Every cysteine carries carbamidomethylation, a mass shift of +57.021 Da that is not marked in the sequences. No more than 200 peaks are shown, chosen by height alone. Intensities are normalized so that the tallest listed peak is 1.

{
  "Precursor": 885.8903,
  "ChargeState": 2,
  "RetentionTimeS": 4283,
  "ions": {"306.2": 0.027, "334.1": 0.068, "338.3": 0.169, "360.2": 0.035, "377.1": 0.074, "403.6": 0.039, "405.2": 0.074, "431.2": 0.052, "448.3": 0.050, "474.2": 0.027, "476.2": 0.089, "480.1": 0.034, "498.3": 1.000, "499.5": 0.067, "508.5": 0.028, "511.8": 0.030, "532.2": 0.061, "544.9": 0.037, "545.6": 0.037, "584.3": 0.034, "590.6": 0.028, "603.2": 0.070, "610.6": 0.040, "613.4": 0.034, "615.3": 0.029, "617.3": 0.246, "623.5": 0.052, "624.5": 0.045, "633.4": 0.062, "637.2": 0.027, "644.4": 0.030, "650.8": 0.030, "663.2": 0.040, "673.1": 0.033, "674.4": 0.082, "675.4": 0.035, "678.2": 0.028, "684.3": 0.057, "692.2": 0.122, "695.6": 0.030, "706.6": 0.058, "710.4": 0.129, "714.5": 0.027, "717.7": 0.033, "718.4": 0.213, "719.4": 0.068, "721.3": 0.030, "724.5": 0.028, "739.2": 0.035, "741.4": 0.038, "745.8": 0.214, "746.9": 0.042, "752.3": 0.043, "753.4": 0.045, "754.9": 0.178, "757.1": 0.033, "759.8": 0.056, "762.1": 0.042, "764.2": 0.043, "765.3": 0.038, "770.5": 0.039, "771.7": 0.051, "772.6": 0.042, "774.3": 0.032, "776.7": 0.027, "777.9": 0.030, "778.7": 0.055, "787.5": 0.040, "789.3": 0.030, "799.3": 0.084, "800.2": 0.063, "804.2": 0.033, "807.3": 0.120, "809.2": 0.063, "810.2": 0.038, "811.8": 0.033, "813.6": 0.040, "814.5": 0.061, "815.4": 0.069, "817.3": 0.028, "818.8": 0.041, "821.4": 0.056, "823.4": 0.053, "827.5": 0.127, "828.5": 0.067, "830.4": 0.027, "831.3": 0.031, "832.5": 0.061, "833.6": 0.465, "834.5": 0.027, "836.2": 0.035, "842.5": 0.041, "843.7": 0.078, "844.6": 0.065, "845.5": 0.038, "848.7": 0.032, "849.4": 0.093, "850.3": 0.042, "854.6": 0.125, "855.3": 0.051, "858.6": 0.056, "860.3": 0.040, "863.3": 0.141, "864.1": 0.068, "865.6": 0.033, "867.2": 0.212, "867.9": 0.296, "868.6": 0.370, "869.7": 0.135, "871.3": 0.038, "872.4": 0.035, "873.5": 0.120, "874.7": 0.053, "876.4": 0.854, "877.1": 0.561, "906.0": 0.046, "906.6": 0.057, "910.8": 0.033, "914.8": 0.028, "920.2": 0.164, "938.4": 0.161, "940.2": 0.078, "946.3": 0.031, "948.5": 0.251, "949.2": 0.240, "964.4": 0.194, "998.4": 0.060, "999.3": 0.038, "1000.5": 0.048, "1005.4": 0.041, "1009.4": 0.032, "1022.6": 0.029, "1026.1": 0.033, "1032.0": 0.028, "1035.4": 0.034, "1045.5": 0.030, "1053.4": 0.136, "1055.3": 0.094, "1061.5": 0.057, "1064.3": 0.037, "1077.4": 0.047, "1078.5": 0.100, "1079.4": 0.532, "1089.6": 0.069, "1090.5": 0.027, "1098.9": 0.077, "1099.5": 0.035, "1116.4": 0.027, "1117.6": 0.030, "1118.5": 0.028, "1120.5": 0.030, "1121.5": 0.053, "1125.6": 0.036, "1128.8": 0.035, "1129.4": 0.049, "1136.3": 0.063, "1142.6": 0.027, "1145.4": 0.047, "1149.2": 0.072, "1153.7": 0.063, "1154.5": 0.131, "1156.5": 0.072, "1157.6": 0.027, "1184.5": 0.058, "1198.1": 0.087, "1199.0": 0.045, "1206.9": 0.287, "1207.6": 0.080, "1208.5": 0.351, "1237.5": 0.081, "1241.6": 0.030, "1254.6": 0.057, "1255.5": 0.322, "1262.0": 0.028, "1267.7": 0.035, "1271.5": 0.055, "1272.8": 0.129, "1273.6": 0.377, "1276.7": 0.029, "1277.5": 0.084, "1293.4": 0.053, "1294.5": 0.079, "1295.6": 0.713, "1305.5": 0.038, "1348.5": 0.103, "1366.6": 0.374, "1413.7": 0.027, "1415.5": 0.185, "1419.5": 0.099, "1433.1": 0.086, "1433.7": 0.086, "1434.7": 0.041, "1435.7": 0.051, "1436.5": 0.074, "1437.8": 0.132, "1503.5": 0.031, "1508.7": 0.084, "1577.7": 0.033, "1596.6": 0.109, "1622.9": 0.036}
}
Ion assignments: 306.2 a3, 334.1 b3, 405.2 b4, 476.2 b5, 617.3 y4, 674.4 b7-H2O, 675.4 b7-H2O iso1, 692.2 b7, 710.4 y12-H2O^2, 718.4 y5, 754.9 y13^2, 789.3 b8-H2O, 807.3 b8, 827.5 y14-H2O^2, 833.6 y6, 834.5 y6 iso1, 877.1 p-H2O^2, 938.4 b9, 964.4 y7, 1035.4 b10-H2O, 1053.4 b10, 1061.5 y8-H2O, 1079.4 y8, 1154.5 b11, 1208.5 y9, 1267.7 b12, 1277.5 y10-H2O, 1295.6 y10, 1348.5 y11-H2O, 1366.6 y11, 1419.5 y12-H2O, 1437.8 y12, 1508.7 y13
Top candidate: VYAAASEDMDTLCYR[Label:13C(6)]
Match confidence: 99%
Alternatives: nothing close
Modified residues: a heavy SILAC label on R15; Formula: C68[13C]6H113N19O27S2; Calculated mass: 1769.7696 Da; Precursor error: -2.0 ppm; Intensity explained: 32%; Backbone bonds with an ion: 11 of 14; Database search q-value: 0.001; From protein: Flap endonuclease 1 (RAD27, P26793); Measured neutral mass: 1769.766 Da; Stretches of unproven order: V1-Y2, C13-R15

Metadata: The sample analysed here came from Saccharomyces cerevisiae. Conditions of this sample: run type: fraction series; material: daughter cells; time: one synchronized cell cycle from virgin G1 cells; fraction: 2. Proteins were proteolysed with trypsin. The instrument in this experiment was LTQ Orbitrap. Fragment masses are of low resolution, good to about 0.5 m/z.